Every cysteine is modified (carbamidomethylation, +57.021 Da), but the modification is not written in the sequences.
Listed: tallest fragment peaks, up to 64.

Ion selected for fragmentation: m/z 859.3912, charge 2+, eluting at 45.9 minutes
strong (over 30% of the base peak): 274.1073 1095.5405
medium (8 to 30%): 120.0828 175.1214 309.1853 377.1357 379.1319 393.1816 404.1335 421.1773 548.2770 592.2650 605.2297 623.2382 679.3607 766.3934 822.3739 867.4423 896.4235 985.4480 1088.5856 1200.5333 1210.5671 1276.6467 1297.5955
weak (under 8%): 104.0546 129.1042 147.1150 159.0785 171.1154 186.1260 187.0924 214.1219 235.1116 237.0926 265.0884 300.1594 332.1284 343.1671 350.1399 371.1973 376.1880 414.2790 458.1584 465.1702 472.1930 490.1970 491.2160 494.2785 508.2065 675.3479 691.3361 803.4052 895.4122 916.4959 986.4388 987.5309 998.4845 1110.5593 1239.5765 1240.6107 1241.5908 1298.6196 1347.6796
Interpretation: TGDFSDPMTSGGATFAR [0.99]
Molecular formula: C72H108N20O27S
Calculated mass: 1716.7413 Da
Explained intensity: 58%
Bond coverage: 11 of 16
Protein match: Dipeptidase (CKN69_10985, A0A7Z8G4U7)
Residues: 381-397
Matched peaks: Imm-M at 104.05, Imm-F at 120.08, b2 at 159.08, y1 at 175.12, internal-FS at 235.11, b3 at 274.11, internal-DFS-H2O at 332.13, internal-DFS at 350.14, a4 at 393.18, b4 at 421.18, internal-DFSD at 465.17, b5-H2O at 490.20, y4 at 494.28, b5 at 508.21, y11^2 at 548.28, b6-H2O at 605.23, b6 at 623.24, y7 at 679.36, y8 at 766.39, y9 at 867.44, y10 at 998.48, y11 at 1095.54, y12 at 1210.57, y13 at 1297.60

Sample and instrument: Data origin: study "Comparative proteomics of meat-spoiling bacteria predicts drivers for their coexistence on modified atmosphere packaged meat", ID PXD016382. The sample: material: bacterial cells; medium: meat simulation medium; time: exponential growth phase. Proteolytic enzyme: trypsin. Tandem mass spectra were obtained on Q Exactive HF-X by means of HCD fragmentation.